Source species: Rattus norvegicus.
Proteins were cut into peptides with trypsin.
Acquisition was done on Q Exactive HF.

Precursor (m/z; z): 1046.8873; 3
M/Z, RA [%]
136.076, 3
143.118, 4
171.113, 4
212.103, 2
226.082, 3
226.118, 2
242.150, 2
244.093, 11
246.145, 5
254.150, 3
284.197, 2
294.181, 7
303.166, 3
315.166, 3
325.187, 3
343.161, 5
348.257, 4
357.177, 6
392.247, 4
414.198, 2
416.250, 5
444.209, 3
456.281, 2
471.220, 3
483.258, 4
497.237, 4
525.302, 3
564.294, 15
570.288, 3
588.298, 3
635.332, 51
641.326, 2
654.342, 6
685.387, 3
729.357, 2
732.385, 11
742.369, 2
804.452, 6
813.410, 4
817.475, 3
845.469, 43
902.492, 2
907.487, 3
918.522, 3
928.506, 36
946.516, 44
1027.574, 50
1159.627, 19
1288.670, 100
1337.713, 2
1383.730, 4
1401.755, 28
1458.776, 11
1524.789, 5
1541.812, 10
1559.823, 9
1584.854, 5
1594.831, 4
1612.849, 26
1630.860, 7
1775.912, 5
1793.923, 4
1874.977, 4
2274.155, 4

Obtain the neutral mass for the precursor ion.
3137.640 Da, obtained as 3 × (m/z − 1.00728).

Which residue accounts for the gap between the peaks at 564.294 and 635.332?
The gap equals 71.038 and corresponds to alanine (A), which has a residue mass of 71.037.

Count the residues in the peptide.
The peptide has 30 residues.

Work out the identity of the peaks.
* 136.076 = immonium Y
* 143.118 = int. LG-CO
* 171.113 = int. LG
* 226.082 = int. NE-H2O
* 242.150 = int. AVA
* 244.093 = int. NE
* 246.145 = y2
* 284.197 = int. LGL
* 303.166 = y3
* 315.166 = int. TVN
* 343.161 = int. VNE
* 357.177 = int. NEL
* 392.247 = b1
* 414.198 = int. NELG
* 416.250 = y4
* 444.209 = int. TVNE
* 525.302 = int. PLTVN
* 564.294 = b3
* 635.332 = b4
* 654.342 = int. PLTVNE
* 732.385 = b5
* 817.475 = a6
* 845.469 = b6
* 918.522 = a7
* 928.506 = b7-H2O
* 946.516 = b7
* 1027.574 = b8-H2O
* 1159.627 = b9
* 1288.670 = b10
* 1401.755 = b11
* 1458.776 = b12
* 1541.812 = b13-H2O
* 1559.823 = b13
* 1612.849 = b14-H2O
* 1630.860 = b14
* 1775.912 = b15-H2O
* 1793.923 = b15
* 1874.977 = b16-H2O

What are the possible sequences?
1) (+304.21)-SGDAPLTVNELGTAYVSATTGAVATALGLN: 98%

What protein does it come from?
Sideroflexin-1 (Sfxn1, Q63965), residues 137 to 166.

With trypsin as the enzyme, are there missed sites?
It has none.

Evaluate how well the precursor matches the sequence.
The calculated m/z equals 1046.8878; accordingly, the error equals -0.5 ppm.